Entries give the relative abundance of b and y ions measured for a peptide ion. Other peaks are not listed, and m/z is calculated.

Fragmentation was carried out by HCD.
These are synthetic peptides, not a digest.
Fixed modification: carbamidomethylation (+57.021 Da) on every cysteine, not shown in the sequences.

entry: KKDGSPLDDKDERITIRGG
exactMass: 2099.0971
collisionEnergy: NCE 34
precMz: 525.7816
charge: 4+
peak_mz: [129.102, 133.061, 257.197, 258.642, 289.162, 307.169, 363.711, 372.224, 382.219, 386.743, 402.246, 420.562, 421.224, 429.246, 451.264, 458.904, 478.738, 495.583, 496.599, 503.294, 508.778, 516.278, 528.950, 542.785, 557.960, 572.825, 576.967, 600.299, 615.310, 630.339, 658.008, 687.852, 726.414, 744.394, 792.921, 836.437, 841.441, 864.947, 901.521, 922.461, 956.468]
h: [333, 10, 31, 8, 16, 141, 32, 18, 51, 66, 13, 221, 58, 12, 999, 42, 8, 7, 8, 35, 179, 103, 257, 8, 31, 263, 27, 82, 86, 300, 220, 805, 16, 201, 204, 19, 43, 59, 11, 54, 14]
annotation: ["b2++", "y2", "b2", "b5++", "y3", "b6++", "b7++", "b3", "y10+++", "y7++", "y4", "y11+++", "b8++", "b4", "y8++", "y12+++", "b9++", "b13+++", "y13+++", "y5", "y9++", "b5", "y14+++", "b10++", "y15+++", "y10++", "y16+++", "b11++", "y17+++", "y11++", "y18+++", "y12++", "b7", "y13++", "y14++", "y15++", "b8", "y16++", "y8", "y17++", "b9"]

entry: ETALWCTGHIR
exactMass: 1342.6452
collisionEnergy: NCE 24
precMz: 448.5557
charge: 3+
peak_mz: [175.119, 213.135, 231.098, 241.645, 288.203, 292.169, 302.135, 372.185, 425.262, 465.224, 482.283, 521.766, 557.285, 583.331, 607.809, 743.362, 929.441]
h: [39, 7, 35, 8, 32, 27, 17, 381, 44, 999, 88, 250, 197, 174, 25, 166, 48]
annotation: ["y1", "y3++", "b2", "y4++", "y2", "y5++", "b3", "y6++", "y3", "y7++", "y4", "y8++", "y9++", "y5", "y10++", "y6", "y7"]

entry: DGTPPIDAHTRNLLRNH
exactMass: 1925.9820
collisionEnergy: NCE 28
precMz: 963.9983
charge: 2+
peak_mz: [156.077, 270.120, 539.305, 580.823, 616.342, 696.320, 766.432, 827.450, 829.442, 877.974, 886.464, 906.485]
h: [22, 10, 10, 14, 567, 9, 11, 80, 61, 29, 87, 999]
annotation: ["y1", "y2", "y4", "y9++", "y10++", "b7", "y6", "y14++", "b15++", "y15++", "b16++", "y16++"]

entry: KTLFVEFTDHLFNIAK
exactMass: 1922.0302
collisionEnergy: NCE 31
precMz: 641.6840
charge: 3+
peak_mz: [147.113, 218.150, 230.150, 331.234, 343.234, 421.748, 445.277, 479.261, 490.302, 529.785, 589.371, 592.345, 603.319, 609.811, 666.353, 667.841, 705.429, 717.375, 718.413, 739.888, 790.909, 796.909, 842.488, 847.451, 853.451, 865.482, 888.970, 897.975, 957.515, 966.529, 1058.563, 1081.556, 1205.631, 1218.615, 1334.674, 1433.742, 1580.811]
h: [783, 920, 263, 167, 152, 502, 331, 94, 89, 179, 210, 798, 471, 508, 269, 450, 603, 822, 265, 225, 966, 999, 454, 811, 244, 123, 215, 747, 403, 32, 532, 358, 459, 36, 465, 186, 40]
annotation: ["y1", "y2", "b2", "y3", "b3", "y7++", "y4", "y8++", "b4", "y9++", "b5", "y5", "y10++", "b10++", "b11++", "y11++", "y6", "y12++", "b6", "b12++", "y13++", "b13++", "y7", "y14++", "b14++", "b7", "b15++", "y15++", "y8", "b8", "y9", "b9", "y10", "b10", "y11", "y12", "y13"]

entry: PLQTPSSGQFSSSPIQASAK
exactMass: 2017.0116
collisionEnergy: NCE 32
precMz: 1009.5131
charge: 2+
peak_mz: [147.113, 211.144, 218.150, 305.182, 339.203, 376.219, 440.250, 504.278, 537.303, 617.362, 624.335, 714.414, 789.892, 801.446, 840.415, 888.479, 896.447, 975.511, 1043.516, 1122.579, 1130.548, 1217.580, 1250.638, 1304.612, 1307.659, 1394.691, 1481.723, 1514.749, 1578.776, 1679.823]
h: [86, 391, 91, 203, 999, 228, 454, 215, 31, 28, 23, 575, 369, 254, 81, 186, 53, 335, 41, 278, 28, 23, 34, 59, 192, 140, 107, 28, 918, 150]
annotation: ["y1", "b2", "y2", "y3", "b3", "y4", "b4", "y5", "b5", "y6", "b6", "y7", "y16++", "y8", "y17++", "y9", "b9", "y10", "b10", "y11", "b11", "b12", "y12", "b13", "y13", "y14", "y15", "b15", "y16", "y17"]

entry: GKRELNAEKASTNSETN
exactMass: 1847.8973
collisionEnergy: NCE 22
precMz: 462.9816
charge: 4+
peak_mz: [133.061, 234.108, 349.701, 385.219, 429.233, 467.248, 496.258, 513.788, 539.273, 549.307, 555.268, 572.955, 592.823, 643.347, 700.368, 743.884, 808.405, 898.474]
h: [999, 193, 10, 20, 9, 74, 302, 14, 848, 32, 94, 857, 20, 35, 229, 256, 501, 9]
annotation: ["y1", "y2", "b6++", "b7++", "b12+++", "b13+++", "b14+++", "b9++", "b15+++", "b10++", "y15+++", "b16+++", "b11++", "b12++", "b13++", "b14++", "b15++", "b8"]

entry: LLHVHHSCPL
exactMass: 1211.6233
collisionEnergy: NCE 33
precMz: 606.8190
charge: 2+
peak_mz: [132.102, 227.175, 229.155, 364.234, 369.214, 389.185, 412.730, 463.303, 492.745, 493.735, 541.272, 550.277, 600.362, 613.276, 737.421, 750.335, 824.453, 849.404, 984.483, 986.463, 1099.547]
h: [8, 34, 999, 302, 29, 130, 52, 75, 118, 223, 30, 62, 123, 124, 94, 198, 76, 127, 157, 131, 16]
annotation: ["y1", "b2", "y2", "b3", "b6++", "y3", "b7++", "b4", "b8++", "y8++", "b9++", "y9++", "b5", "y5", "b6", "y6", "b7", "y7", "b8", "y8", "y9"]

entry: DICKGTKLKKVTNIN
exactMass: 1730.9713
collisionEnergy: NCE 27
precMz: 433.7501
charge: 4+
peak_mz: [133.061, 229.118, 246.145, 389.149, 391.566, 402.208, 424.588, 448.617, 458.271, 458.750, 496.285, 501.961, 522.797, 533.980, 586.845, 636.379, 672.422, 686.903, 688.399, 743.924, 803.408]
h: [880, 133, 49, 42, 21, 10, 24, 145, 92, 20, 999, 151, 34, 697, 19, 45, 79, 176, 14, 343, 16]
annotation: ["y1", "b2", "y2", "b3", "b10+++", "b7++", "b11+++", "y12+++", "b12+++", "b8++", "b13+++", "y13+++", "b9++", "b14+++", "b10++", "b11++", "y12++", "b12++", "y6", "b13++", "b7"]

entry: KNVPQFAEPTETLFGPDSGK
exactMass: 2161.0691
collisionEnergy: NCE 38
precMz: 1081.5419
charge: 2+
peak_mz: [147.113, 204.134, 243.145, 291.166, 342.214, 406.193, 503.246, 560.267, 567.325, 707.336, 714.393, 785.430, 820.420, 914.473, 921.468, 1050.510, 1151.558, 1248.611, 1377.653, 1448.690]
h: [85, 164, 249, 448, 421, 71, 448, 999, 38, 525, 36, 38, 150, 79, 141, 45, 15, 309, 35, 31]
annotation: ["y1", "y2", "b2", "y3", "b3", "y4", "y5", "y6", "b5", "y7", "b6", "b7", "y8", "b8", "y9", "y10", "y11", "y12", "y13", "y14"]

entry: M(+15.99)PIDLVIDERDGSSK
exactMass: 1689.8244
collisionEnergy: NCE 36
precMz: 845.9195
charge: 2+
peak_mz: [147.113, 245.095, 358.180, 473.206, 778.369, 893.396, 1006.480, 1105.548, 1218.632, 1333.659, 1446.743]
h: [231, 266, 260, 292, 999, 316, 759, 728, 436, 768, 177]
annotation: ["y1", "b2", "b3", "b4", "y7", "y8", "y9", "y10", "y11", "y12", "y13"]